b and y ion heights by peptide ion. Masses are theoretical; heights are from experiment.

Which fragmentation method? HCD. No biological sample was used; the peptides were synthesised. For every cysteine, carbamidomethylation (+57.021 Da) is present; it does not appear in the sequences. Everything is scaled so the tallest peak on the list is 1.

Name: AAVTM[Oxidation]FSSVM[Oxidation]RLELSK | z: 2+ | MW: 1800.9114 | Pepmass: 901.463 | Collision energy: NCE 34
{"mz": 147.113, "i": 0.32} y1
{"mz": 242.150, "i": 0.06} b3
{"mz": 343.198, "i": 0.03} b4
{"mz": 347.229, "i": 1.00} y3
{"mz": 476.271, "i": 0.31} y4
{"mz": 490.233, "i": 0.07} b5
{"mz": 589.356, "i": 0.30} y5
{"mz": 1213.570, "i": 0.11} b11
{"mz": 1326.654, "i": 0.15} b12
{"mz": 1455.697, "i": 0.17} b13
//

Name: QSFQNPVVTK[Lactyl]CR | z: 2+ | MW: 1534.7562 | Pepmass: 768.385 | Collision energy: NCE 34
{"mz": 175.119, "i": 1.00} y1
{"mz": 216.098, "i": 0.77} b2
{"mz": 363.166, "i": 0.79} b3
{"mz": 491.225, "i": 0.13} b4
{"mz": 601.314, "i": 0.11} b10^2
{"mz": 605.268, "i": 0.09} b5
{"mz": 1201.621, "i": 0.20} b10
//

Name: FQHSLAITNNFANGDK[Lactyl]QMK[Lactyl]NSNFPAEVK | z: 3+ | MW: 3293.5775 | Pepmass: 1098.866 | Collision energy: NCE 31
{"mz": 147.113, "i": 0.35} y1
{"mz": 246.181, "i": 0.21} y2
{"mz": 342.677, "i": 0.02} b6^2
{"mz": 375.224, "i": 0.15} y3
{"mz": 399.219, "i": 0.03} b7^2
{"mz": 413.193, "i": 0.08} b3
{"mz": 500.225, "i": 0.01} b4
{"mz": 503.254, "i": 0.02} y9^2
{"mz": 506.764, "i": 0.07} b9^2
{"mz": 543.314, "i": 1.00} y5
{"mz": 563.786, "i": 0.05} b10^2
{"mz": 603.312, "i": 0.08} y10^2
{"mz": 613.309, "i": 0.19} b5
{"mz": 637.320, "i": 0.17} b11^2
{"mz": 668.832, "i": 0.05} y11^2
{"mz": 684.346, "i": 0.36} b6
{"mz": 690.382, "i": 0.37} y6
{"mz": 732.861, "i": 0.02} y12^2
{"mz": 758.371, "i": 0.03} b14^2
{"mz": 797.430, "i": 0.21} b7
{"mz": 804.425, "i": 0.12} y7
{"mz": 832.919, "i": 0.02} y13^2
{"mz": 891.457, "i": 0.34} y8
{"mz": 898.478, "i": 0.02} b8
{"mz": 915.942, "i": 0.03} b16^2
{"mz": 975.965, "i": 0.09} y16^2
{"mz": 1005.500, "i": 0.28} y9
{"mz": 1011.483, "i": 0.03} y17^2
{"mz": 1012.521, "i": 0.09} b9
{"mz": 1045.492, "i": 0.04} b18^2
{"mz": 1205.616, "i": 0.27} y10
{"mz": 1273.632, "i": 0.18} b11
{"mz": 1336.657, "i": 0.23} y11
{"mz": 1341.645, "i": 0.05} y23^2
{"mz": 1344.670, "i": 0.05} b12
{"mz": 1376.643, "i": 0.09} b23^2
{"mz": 1458.712, "i": 0.05} b13
{"mz": 1460.688, "i": 0.01} b25^2
{"mz": 1464.715, "i": 0.06} y12
{"mz": 1630.761, "i": 0.06} b15
{"mz": 1664.831, "i": 0.04} y13
{"mz": 1830.877, "i": 0.03} b16
{"mz": 1950.923, "i": 0.05} y16
{"mz": 1958.936, "i": 0.04} b17
//

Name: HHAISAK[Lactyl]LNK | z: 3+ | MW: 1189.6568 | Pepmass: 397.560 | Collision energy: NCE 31
{"mz": 138.066, "i": 0.06} b2^2
{"mz": 147.113, "i": 1.00} y1
{"mz": 173.585, "i": 0.07} b3^2
{"mz": 187.624, "i": 0.01} y3^2
{"mz": 230.127, "i": 0.09} b4^2
{"mz": 261.156, "i": 0.29} y2
{"mz": 273.643, "i": 0.12} b5^2
{"mz": 275.125, "i": 0.38} b2
{"mz": 287.682, "i": 0.03} y4^2
{"mz": 309.161, "i": 0.15} b6^2
{"mz": 323.200, "i": 0.03} y5^2
{"mz": 346.162, "i": 0.55} b3
{"mz": 374.240, "i": 0.20} y3
{"mz": 459.246, "i": 0.17} b4
{"mz": 546.278, "i": 0.04} b5
{"mz": 574.356, "i": 0.27} y4
{"mz": 617.315, "i": 0.07} b6
{"mz": 645.393, "i": 0.15} y5
{"mz": 732.425, "i": 0.26} y6
{"mz": 817.432, "i": 0.05} b7
//

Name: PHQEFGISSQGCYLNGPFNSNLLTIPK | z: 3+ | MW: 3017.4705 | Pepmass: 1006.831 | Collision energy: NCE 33
{"mz": 147.113, "i": 0.20} y1
{"mz": 235.119, "i": 0.43} b2
{"mz": 244.166, "i": 1.00} y2
{"mz": 357.250, "i": 0.07} y3
{"mz": 363.178, "i": 0.08} b3
{"mz": 458.297, "i": 0.10} y4
{"mz": 492.220, "i": 0.20} b4
{"mz": 571.381, "i": 0.14} y5
{"mz": 584.773, "i": 0.07} b11^2
{"mz": 622.356, "i": 0.09} y11^2
{"mz": 639.289, "i": 0.14} b5
{"mz": 696.310, "i": 0.21} b6
{"mz": 746.320, "i": 0.07} b13^2
{"mz": 809.394, "i": 0.45} b7
{"mz": 885.540, "i": 0.07} y8
{"mz": 896.426, "i": 0.11} b8
{"mz": 983.458, "i": 0.07} b9
{"mz": 999.583, "i": 0.12} y9
{"mz": 1111.517, "i": 0.15} b10
{"mz": 1168.538, "i": 0.11} b11
{"mz": 1243.704, "i": 0.13} y11
{"mz": 1300.726, "i": 0.20} y12
{"mz": 1328.569, "i": 0.35} b12
{"mz": 1414.769, "i": 0.30} y13
{"mz": 1491.632, "i": 0.16} b13
{"mz": 1604.716, "i": 0.11} b14
{"mz": 1718.759, "i": 0.11} b15
//